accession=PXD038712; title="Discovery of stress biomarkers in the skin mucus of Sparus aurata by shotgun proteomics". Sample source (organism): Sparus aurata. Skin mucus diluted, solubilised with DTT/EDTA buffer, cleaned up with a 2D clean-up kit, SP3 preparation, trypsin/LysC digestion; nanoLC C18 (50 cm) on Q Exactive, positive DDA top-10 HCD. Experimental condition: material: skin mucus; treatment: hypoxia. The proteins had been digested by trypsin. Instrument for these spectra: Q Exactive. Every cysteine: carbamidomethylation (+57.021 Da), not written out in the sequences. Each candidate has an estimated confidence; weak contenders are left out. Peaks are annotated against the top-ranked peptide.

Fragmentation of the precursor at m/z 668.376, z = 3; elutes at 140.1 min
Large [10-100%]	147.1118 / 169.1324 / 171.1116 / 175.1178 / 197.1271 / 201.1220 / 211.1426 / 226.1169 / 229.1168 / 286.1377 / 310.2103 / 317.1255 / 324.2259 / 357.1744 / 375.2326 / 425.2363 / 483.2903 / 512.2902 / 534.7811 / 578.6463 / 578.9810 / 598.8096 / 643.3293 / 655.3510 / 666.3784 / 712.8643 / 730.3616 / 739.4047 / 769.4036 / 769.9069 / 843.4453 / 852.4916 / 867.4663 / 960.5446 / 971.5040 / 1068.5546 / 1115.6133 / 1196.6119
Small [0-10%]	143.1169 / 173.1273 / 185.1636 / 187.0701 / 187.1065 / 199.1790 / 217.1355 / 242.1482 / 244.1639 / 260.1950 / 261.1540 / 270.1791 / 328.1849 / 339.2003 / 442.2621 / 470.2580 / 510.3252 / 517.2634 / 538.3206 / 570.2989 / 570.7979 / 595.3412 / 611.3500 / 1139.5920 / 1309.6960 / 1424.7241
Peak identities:
175.1178	y1
375.2326	y3
512.2902	y4
643.3293	y5
730.3616	y6
843.4453	y7
971.5040	y8
1068.5546	y9
534.7811	y9++
1139.5920	y10
570.2989	y10++
1196.6119	y11
598.8096	y11++
1309.6960	y12
655.3510	y12++
1424.7241	y13
712.8643	y13++
769.4036	y14++
867.4663	y16++
578.6463	y16+++
171.1116	b2
270.1791	b3
357.1744	y6-NH3++
143.1169	a2
169.1324	int(VP-CO)
173.1273	int(LS-CO)
197.1271	int(VP)
201.1220	int(LS)
226.1169	int(PQ)
229.1168	int(LD)
242.1482	int(QL)
286.1377	int(DIG)
310.2103	int(PVL)
328.1849	int(VLD)
339.2003	int(PQL)
425.2363	int(PVLD)
538.3206	int(PVLDI)
595.3412	int(PVLDIG)
570.7979	y10++ isotope
578.9810	y16+++ isotope
769.9069	y14++ isotope
Peptide candidates:
#1 LGVPVLDIGAPQLSMHSIR: 0.99
Modified residues: none | Molecular formula: C89H151N25O25S | Theoretical neutral mass: 2002.1034 Da | Bond coverage: 15 of 18 | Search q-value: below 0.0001 | Protein match: Aspartyl aminopeptidase (DNPEP, A0A671YWU3) | Residues: 453-471 | Taxon: Sparus aurata | Observed mass: 2002.106 Da | Order not fixed by the main ion series: L1-G2, P4-V5, S17-I18